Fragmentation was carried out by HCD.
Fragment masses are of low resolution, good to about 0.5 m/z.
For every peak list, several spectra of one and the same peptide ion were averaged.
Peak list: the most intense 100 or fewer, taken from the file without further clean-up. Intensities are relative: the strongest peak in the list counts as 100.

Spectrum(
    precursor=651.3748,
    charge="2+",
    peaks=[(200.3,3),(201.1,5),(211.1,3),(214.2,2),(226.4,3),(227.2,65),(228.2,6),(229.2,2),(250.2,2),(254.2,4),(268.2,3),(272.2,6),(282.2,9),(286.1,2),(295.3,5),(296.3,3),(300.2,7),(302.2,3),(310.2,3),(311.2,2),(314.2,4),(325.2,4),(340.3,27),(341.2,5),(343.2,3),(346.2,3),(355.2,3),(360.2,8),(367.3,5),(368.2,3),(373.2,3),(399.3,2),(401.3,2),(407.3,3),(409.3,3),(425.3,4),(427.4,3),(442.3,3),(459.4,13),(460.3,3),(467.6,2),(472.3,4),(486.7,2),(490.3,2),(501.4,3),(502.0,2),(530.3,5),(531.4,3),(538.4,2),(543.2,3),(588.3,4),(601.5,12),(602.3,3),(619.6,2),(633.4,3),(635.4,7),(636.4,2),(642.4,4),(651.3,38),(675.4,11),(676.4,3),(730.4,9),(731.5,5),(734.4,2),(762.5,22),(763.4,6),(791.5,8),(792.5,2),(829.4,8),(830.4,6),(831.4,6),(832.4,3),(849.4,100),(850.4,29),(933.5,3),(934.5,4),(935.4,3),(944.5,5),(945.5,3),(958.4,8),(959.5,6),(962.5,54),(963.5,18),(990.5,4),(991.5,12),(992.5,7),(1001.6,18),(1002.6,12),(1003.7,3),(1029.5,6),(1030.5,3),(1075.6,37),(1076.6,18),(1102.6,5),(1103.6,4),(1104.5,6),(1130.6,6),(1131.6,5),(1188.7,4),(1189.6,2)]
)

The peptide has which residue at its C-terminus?
Arginine, R.

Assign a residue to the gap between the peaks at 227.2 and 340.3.
Subtraction gives 113.1, which matches the residue mass of leucine or isoleucine (L/I) (113.1).

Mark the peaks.
360.2 [y3 +GQR], 459.4 [y4 +V], 588.3 [y5 +E], 675.4 [y6 +S], 762.5 [y7 +S], 849.4 [y8 +S], 962.5 [y9 +I], 1075.6 [y10 +L], 1188.7 [y11 +L], 227.2 [b2 +LL], 340.3 [b3 +L], 343.2 [y3-NH3], 442.3 [y4-NH3], 831.4 [y8-H2O], 944.5 [y9-H2O], 460.3 [y4 13C], 676.4 [y6 13C], 763.4 [y7 13C], 850.4 [y8 13C], 963.5 [y9 13C], 1076.6 [y10 13C], 1189.6 [y11 13C]

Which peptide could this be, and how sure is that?
1) LLLISSSEVGQR 0.99

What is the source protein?
Quinone oxidoreductase 2 (qorB, P39315), residues 69 to 80.

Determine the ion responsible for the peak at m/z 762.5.
The peak at m/z 762.5 comes from y7, that is, the last 7 residues (SSEVGQR), charge 1+.

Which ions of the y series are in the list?
y3, y4, y5, y6, y7, y8, y9, y10 and y11.